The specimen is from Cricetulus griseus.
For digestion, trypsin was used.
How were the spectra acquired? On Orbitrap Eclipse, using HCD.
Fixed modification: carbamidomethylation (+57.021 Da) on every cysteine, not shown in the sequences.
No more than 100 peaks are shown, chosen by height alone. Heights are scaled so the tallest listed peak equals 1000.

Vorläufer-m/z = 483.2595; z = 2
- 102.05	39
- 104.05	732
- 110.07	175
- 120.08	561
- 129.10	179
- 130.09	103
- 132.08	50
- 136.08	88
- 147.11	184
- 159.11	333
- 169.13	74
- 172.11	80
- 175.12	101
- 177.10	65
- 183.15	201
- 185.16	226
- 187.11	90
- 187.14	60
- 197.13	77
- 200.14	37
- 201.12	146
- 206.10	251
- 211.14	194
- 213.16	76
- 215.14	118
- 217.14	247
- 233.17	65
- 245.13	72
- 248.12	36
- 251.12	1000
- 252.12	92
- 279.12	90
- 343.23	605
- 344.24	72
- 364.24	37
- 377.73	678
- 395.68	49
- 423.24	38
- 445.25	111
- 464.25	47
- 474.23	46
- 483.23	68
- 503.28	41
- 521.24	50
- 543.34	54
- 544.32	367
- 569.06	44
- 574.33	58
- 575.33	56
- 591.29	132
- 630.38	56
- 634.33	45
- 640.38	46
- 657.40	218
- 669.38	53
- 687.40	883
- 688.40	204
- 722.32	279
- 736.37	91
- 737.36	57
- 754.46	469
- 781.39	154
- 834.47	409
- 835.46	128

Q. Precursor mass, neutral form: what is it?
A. M = (m/z − 1.00728) × 2 = 964.504 Da.

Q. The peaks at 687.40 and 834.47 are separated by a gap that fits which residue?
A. A residue mass of 147.07, that of phenylalanine (F), matches the observed gap of 147.07.

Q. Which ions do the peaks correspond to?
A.
251.12: a2+
687.40: y7+
104.05: immonium M
343.23: y3+
120.08: immonium F
834.47: y8+
688.40: y7+ iso1
183.15: int LP-CO
211.14: int LP
147.11: y1+
129.10: y1-H2O+
201.12: int SL
130.09: y1-NH3+
252.12: a2+ iso1
279.12: b2+
197.13: int PV
169.13: int PV-CO
344.24: y3+ iso1
630.38: y6+

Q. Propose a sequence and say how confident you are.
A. {"MFGSSLPVK": "very high"}
Looks chimeric with: LVPLVNGVR, charge 2, m/z 483.81; its peaks: y1+ 175.12, b2+ 213.16, y4+ 445.25, y5+ 544.32, y6+ 657.40, y7+ 754.46